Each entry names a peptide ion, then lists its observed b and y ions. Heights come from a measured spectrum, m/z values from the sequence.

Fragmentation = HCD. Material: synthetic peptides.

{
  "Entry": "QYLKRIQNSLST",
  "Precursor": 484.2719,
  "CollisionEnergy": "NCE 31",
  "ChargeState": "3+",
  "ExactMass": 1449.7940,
  "peaks": [[120.066, 999, "y(1)"], [207.098, 443, "y(2)"], [292.129, 139, "b(2)"], [405.213, 65, "b(3)"], [522.801, 62, "b(8)++"], [566.317, 275, "b(9)++"], [622.859, 55, "b(10)++"], [666.375, 34, "b(11)++"], [689.409, 35, "b(5)"], [930.552, 31, "b(7)"], [1131.627, 24, "b(9)"]]
}

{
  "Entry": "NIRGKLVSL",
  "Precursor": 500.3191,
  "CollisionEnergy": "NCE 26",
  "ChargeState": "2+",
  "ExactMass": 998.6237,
  "peaks": [[132.102, 95, "y(1)"], [219.134, 862, "y(2)"], [228.134, 48, "b(2)"], [318.202, 94, "y(3)"], [341.722, 81, "b(6)++"], [384.235, 62, "b(3)"], [391.256, 999, "b(7)++"], [431.286, 21, "y(4)"], [434.772, 547, "b(8)++"], [443.298, 15, "y(8)++"], [569.352, 216, "b(5)"], [682.436, 407, "b(6)"], [772.504, 63, "y(7)"], [781.504, 922, "b(7)"], [868.536, 18, "b(8)"]]
}

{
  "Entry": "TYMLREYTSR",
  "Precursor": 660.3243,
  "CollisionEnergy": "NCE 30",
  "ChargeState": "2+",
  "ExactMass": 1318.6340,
  "peaks": [[175.119, 903, "y(1)"], [262.151, 46, "y(2)"], [265.118, 999, "b(2)"], [363.199, 67, "y(3)"], [396.159, 357, "b(3)"], [462.749, 70, "y(7)++"], [526.262, 420, "y(4)"], [528.269, 210, "y(8)++"], [609.800, 167, "y(9)++"], [655.305, 525, "y(5)"], [665.344, 246, "b(5)"], [794.387, 850, "b(6)"], [957.450, 241, "b(7)"], [1058.498, 286, "b(8)"], [1145.530, 493, "b(9)"]]
}

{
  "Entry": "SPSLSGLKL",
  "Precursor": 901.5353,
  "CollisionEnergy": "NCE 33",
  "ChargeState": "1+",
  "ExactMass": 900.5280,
  "peaks": [[185.092, 725, "b(2)"], [260.197, 759, "y(2)"], [272.124, 560, "b(3)"], [385.208, 406, "b(4)"], [430.302, 277, "y(4)"], [472.240, 343, "b(5)"], [517.334, 999, "y(5)"], [529.262, 674, "b(6)"], [630.419, 345, "y(6)"], [642.346, 764, "b(7)"], [717.451, 381, "y(7)"]]
}

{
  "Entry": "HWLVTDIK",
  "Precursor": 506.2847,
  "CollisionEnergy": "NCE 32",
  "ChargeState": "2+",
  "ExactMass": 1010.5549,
  "peaks": [[147.113, 565, "y(1)"], [260.197, 999, "y(2)"], [268.653, 8, "b(4)++"], [319.176, 4, "b(5)++"], [324.146, 913, "b(2)"], [375.224, 71, "y(3)"], [437.230, 227, "b(3)"], [437.755, 5, "y(7)++"], [476.271, 169, "y(4)"], [536.298, 170, "b(4)"], [575.340, 123, "y(5)"], [637.346, 26, "b(5)"], [688.424, 323, "y(6)"], [752.373, 429, "b(6)"], [865.457, 32, "b(7)"], [874.503, 257, "y(7)"]]
}

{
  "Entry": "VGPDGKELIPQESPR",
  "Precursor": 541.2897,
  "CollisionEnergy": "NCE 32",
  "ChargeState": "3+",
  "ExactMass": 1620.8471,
  "peaks": [[157.097, 35, "b(2)"], [175.119, 28, "y(1)"], [272.172, 30, "y(2)"], [308.656, 8, "y(5)++"], [357.182, 756, "y(6)++"], [359.204, 91, "y(3)"], [369.177, 20, "b(4)"], [398.714, 25, "b(8)++"], [413.725, 8, "y(7)++"], [426.198, 9, "b(5)"], [488.246, 216, "y(4)"], [554.293, 37, "b(6)"], [616.305, 234, "y(5)"], [683.336, 53, "b(7)"], [684.859, 8, "y(12)++"], [713.358, 999, "y(6)"], [733.386, 26, "y(13)++"], [761.897, 63, "y(14)++"], [796.420, 303, "b(8)"], [826.442, 36, "y(7)"], [909.504, 140, "b(9)"], [939.526, 24, "y(8)"], [1068.568, 24, "y(9)"]]
}

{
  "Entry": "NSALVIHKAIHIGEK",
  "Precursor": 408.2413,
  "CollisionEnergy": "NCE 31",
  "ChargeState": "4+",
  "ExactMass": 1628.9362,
  "peaks": [[147.113, 197, "y(1)"], [202.082, 101, "b(2)"], [223.634, 37, "y(4)++"], [273.119, 13, "b(3)"], [276.155, 37, "y(2)"], [292.164, 121, "y(5)++"], [333.177, 331, "y(3)"], [344.870, 240, "y(9)+++"], [348.706, 33, "y(6)++"], [382.565, 347, "y(10)+++"], [384.224, 63, "y(7)++"], [415.587, 514, "y(11)+++"], [446.261, 301, "y(4)"], [448.272, 229, "y(8)++"], [453.282, 500, "y(12)+++"], [476.961, 62, "y(13)+++"], [505.972, 16, "y(14)+++"], [516.801, 999, "y(9)++"], [573.343, 576, "y(10)++"], [583.320, 158, "y(5)"], [622.877, 379, "y(11)++"], [679.419, 213, "y(12)++"], [696.404, 123, "y(6)"], [714.938, 14, "y(13)++"], [767.441, 332, "y(7)"], [895.536, 303, "y(8)"], [1032.595, 58, "y(9)"]]
}

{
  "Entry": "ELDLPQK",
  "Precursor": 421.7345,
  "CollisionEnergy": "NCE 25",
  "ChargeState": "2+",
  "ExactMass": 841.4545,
  "peaks": [[147.113, 56, "y(1)"], [243.134, 24, "b(2)"], [243.158, 5, "y(4)++"], [275.171, 37, "y(2)"], [300.671, 6, "y(5)++"], [357.213, 16, "y(6)++"], [358.161, 12, "b(3)"], [372.224, 999, "y(3)"], [471.245, 2, "b(4)"], [485.308, 114, "y(4)"], [568.298, 1, "b(5)"], [600.335, 338, "y(5)"], [713.419, 19, "y(6)"]]
}